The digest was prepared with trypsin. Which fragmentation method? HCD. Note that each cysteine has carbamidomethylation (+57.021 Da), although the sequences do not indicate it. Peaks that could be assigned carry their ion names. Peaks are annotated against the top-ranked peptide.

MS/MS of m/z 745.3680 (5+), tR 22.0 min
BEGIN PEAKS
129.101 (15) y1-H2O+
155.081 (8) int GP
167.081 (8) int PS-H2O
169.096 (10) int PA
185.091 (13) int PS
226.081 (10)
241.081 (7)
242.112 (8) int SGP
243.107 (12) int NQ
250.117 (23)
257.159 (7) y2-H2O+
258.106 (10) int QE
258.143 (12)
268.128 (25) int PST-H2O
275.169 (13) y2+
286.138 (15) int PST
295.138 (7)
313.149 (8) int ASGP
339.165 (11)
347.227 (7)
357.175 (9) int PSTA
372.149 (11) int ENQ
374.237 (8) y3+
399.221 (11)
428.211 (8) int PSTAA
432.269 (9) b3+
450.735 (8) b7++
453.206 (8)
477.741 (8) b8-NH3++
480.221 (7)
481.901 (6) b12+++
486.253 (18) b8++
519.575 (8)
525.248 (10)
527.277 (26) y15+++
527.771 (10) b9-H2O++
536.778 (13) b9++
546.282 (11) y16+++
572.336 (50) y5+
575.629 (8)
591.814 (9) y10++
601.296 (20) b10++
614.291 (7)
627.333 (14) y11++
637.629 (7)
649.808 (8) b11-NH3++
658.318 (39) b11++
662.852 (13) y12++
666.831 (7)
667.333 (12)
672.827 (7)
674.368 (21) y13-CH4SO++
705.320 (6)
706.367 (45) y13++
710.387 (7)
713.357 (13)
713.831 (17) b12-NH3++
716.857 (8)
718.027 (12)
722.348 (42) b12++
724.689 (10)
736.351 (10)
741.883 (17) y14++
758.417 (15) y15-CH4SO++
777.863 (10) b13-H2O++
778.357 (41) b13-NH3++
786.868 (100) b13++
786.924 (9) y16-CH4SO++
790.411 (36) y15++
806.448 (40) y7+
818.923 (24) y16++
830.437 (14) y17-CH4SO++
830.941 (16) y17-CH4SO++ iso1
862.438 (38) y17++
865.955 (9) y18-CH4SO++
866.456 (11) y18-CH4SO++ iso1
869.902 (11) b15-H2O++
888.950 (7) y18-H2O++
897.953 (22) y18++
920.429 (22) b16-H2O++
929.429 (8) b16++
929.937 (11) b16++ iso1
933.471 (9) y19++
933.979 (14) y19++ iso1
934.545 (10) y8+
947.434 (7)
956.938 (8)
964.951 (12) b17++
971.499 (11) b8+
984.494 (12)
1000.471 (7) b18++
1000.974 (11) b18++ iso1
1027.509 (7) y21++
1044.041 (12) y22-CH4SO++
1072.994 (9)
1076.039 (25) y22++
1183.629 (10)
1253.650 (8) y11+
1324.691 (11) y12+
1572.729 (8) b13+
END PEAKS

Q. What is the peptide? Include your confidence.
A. KFRPENQATENQEPSTAASGPASAATM[Oxidation]KPHPTVQK - firm, 99%

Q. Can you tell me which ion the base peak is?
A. m/z 786.868 represents b13++, namely the first 13 residues (KFRPENQATENQE), charge 2+.